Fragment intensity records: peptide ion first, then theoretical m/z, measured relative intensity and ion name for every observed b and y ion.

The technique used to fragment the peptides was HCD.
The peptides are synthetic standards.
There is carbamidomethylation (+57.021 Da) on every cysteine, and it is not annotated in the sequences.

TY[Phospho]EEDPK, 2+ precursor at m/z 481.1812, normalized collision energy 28
[147.113 10] y1
[244.166 100] y2
[345.085 48] b2
[474.127 20] b3
[603.170 10] b4
[617.278 10] y5
[718.197 25] b5
[860.307 5] y6

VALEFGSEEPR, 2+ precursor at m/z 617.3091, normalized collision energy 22
[171.113 44] b2
[175.119 2] y1
[272.172 28] y2
[284.197 38] b3
[401.214 12] y3
[411.193 8] y7++
[413.239 49] b4
[475.714 5] y8++
[530.257 10] y4
[532.256 68] y9++
[560.308 23] b5
[567.775 11] y10++
[674.310 89] y6
[704.361 2] b7
[821.379 100] y7
[833.404 4] b8
[950.421 47] y8
[962.447 7] b9
[1063.505 25] y9
[1134.543 7] y10

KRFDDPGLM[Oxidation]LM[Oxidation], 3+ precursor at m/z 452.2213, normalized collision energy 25
[166.053 72] y1
[274.153 5] b4++
[279.137 30] y2
[331.666 51] b5++
[380.193 2] b6++
[408.704 6] b7++
[426.173 5] y3
[465.246 36] b8++
[538.763 100] b9++
[539.257 50] y4
[547.299 4] b4
[595.305 47] b10++
[662.326 27] b5
[693.331 15] y6
[816.400 4] b7
[929.484 7] b8
[1076.519 6] b9